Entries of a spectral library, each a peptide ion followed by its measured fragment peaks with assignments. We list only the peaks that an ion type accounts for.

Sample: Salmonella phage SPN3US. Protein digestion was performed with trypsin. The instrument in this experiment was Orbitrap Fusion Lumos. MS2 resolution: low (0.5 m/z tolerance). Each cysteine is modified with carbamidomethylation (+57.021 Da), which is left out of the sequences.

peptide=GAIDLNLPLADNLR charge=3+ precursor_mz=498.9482
175.25	11	y1+
242.26	10	b3+
357.24	15	b4+
399.91	52	y7++
402.28	24	y3+
454.27	13	b9++
456.32	17	y8++
517.27	22	y4+
567.27	9	b6-NH3+
584.26	12	b6+
588.29	69	y5+
589.19	11	y5+ isotope
697.36	11	b7+
701.36	42	y6+
702.35	10	y6+ isotope
798.36	100	y7+
799.31	21	y7+ isotope
Match confidence: 99%